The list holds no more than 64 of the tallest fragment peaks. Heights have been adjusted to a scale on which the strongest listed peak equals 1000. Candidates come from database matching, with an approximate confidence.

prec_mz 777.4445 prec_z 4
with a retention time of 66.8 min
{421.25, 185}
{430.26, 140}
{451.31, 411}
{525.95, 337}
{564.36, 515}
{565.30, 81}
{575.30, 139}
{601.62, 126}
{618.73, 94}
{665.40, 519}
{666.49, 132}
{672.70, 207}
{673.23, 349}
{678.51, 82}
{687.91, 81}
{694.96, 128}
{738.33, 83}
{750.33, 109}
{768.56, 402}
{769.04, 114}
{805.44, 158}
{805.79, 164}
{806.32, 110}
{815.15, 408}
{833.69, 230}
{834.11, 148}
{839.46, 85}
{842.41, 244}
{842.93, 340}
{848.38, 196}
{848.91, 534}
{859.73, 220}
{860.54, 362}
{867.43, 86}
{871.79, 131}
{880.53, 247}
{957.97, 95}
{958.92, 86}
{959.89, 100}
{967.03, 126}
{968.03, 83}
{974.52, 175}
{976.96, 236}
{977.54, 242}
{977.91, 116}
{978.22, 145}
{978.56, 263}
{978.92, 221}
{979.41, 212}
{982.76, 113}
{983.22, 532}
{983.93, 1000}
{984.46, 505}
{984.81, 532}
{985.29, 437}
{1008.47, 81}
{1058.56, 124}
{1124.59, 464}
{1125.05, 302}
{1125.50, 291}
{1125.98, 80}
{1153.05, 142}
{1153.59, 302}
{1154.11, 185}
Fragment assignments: 451.31: y1, 564.36: y2, 665.40: y3, 974.52: y6, 694.96: y10^2, 867.43: y13^2, 525.95: b4^2, 575.30: b5^2, 967.03: b12^2, 1124.59: b15^2, 1153.59: b16^2, 565.30: y2 isotope, 666.49: y3 isotope
Rank 1: (tmtpro)-LK(tmtpro)AEVSHTEDTITVDGHTIK(tmtpro)
Conf.: 99%
Monoisotopic mass: 3105.7492 Da
Intensity explained: 23%
Protein: NAD-dependent glyceraldehyde-3-phosphate dehydrogenase (KY5_1871c, A0A291Q5A1)
Taxon: Streptomyces formicae
Order taken from the database: L1-E4, S6-H7, T8-D10, T11-I12, T13-V14

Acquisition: The biological material was derived from Streptomyces formicae. The sample was digested using trypsin. Instrument used: Orbitrap Eclipse. Fragmentation used: CID. Fragments were measured at unit resolution, so match them within 0.5 m/z.